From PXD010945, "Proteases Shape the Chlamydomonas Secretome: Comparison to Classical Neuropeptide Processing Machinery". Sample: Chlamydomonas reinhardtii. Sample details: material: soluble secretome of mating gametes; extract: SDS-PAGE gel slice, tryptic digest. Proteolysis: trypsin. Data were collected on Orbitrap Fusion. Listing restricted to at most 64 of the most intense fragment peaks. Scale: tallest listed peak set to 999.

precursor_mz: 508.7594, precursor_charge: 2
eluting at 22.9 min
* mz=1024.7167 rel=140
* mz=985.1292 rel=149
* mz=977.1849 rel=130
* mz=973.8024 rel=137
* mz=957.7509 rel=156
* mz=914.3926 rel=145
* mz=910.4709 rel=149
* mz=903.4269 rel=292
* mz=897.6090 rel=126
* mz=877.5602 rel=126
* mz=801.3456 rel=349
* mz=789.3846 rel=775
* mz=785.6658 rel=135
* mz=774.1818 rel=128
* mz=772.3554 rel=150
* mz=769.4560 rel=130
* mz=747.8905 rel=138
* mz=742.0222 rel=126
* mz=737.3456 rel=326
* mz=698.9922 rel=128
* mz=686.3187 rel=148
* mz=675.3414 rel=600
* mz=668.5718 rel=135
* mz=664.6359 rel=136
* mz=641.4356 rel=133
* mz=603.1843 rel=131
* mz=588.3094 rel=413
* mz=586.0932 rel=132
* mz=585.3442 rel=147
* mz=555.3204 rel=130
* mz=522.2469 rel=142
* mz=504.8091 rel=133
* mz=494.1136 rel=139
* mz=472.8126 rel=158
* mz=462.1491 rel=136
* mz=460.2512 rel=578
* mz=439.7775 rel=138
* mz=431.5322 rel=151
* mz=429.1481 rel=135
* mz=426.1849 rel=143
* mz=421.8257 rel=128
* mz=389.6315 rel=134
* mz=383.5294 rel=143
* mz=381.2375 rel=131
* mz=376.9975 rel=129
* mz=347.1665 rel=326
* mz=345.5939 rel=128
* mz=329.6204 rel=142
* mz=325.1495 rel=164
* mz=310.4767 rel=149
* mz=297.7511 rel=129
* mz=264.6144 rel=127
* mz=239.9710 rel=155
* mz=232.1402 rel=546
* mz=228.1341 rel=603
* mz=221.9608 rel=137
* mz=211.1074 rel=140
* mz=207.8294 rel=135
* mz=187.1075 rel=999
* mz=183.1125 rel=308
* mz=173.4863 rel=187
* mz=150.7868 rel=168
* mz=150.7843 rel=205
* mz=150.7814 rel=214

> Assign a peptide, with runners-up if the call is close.
  LNNSQIDGR - almost certain

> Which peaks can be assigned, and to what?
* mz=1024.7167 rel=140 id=none
* mz=985.1292 rel=149 id=none
* mz=977.1849 rel=130 id=none
* mz=973.8024 rel=137 id=none
* mz=957.7509 rel=156 id=none
* mz=914.3926 rel=145 id=none
* mz=910.4709 rel=149 id=none
* mz=903.4269 rel=292 id=y8
* mz=897.6090 rel=126 id=none
* mz=877.5602 rel=126 id=none
* mz=801.3456 rel=349 id=none
* mz=789.3846 rel=775 id=y7
* mz=785.6658 rel=135 id=none
* mz=774.1818 rel=128 id=none
* mz=772.3554 rel=150 id=y7-NH3
* mz=769.4560 rel=130 id=none
* mz=747.8905 rel=138 id=none
* mz=742.0222 rel=126 id=none
* mz=737.3456 rel=326 id=none
* mz=698.9922 rel=128 id=none
* mz=686.3187 rel=148 id=none
* mz=675.3414 rel=600 id=y6
* mz=668.5718 rel=135 id=none
* mz=664.6359 rel=136 id=none
* mz=641.4356 rel=133 id=none
* mz=603.1843 rel=131 id=none
* mz=588.3094 rel=413 id=y5
* mz=586.0932 rel=132 id=none
* mz=585.3442 rel=147 id=none
* mz=555.3204 rel=130 id=none
* mz=522.2469 rel=142 id=none
* mz=504.8091 rel=133 id=none
* mz=494.1136 rel=139 id=none
* mz=472.8126 rel=158 id=none
* mz=462.1491 rel=136 id=none
* mz=460.2512 rel=578 id=y4
* mz=439.7775 rel=138 id=none
* mz=431.5322 rel=151 id=none
* mz=429.1481 rel=135 id=none
* mz=426.1849 rel=143 id=none
* mz=421.8257 rel=128 id=none
* mz=389.6315 rel=134 id=none
* mz=383.5294 rel=143 id=none
* mz=381.2375 rel=131 id=none
* mz=376.9975 rel=129 id=none
* mz=347.1665 rel=326 id=y3
* mz=345.5939 rel=128 id=none
* mz=329.6204 rel=142 id=none
* mz=325.1495 rel=164 id=b3-NH3
* mz=310.4767 rel=149 id=none
* mz=297.7511 rel=129 id=none
* mz=264.6144 rel=127 id=none
* mz=239.9710 rel=155 id=none
* mz=232.1402 rel=546 id=y2
* mz=228.1341 rel=603 id=b2
* mz=221.9608 rel=137 id=none
* mz=211.1074 rel=140 id=b2-NH3
* mz=207.8294 rel=135 id=none
* mz=187.1075 rel=999 id=none
* mz=183.1125 rel=308 id=none
* mz=173.4863 rel=187 id=none
* mz=150.7868 rel=168 id=none
* mz=150.7843 rel=205 id=none
* mz=150.7814 rel=214 id=none

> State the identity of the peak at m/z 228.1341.
It is b2 at m/z 228.1341: the first 2 residues (LN), charge 1+.

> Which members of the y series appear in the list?
y2, y3, y4, y5, y6, y7 and y8.

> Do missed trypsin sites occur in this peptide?
Missed sites: 0.

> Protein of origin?
Putative nucleic acid binding protein (Nab1, Q8GV23), residues 229 to 237.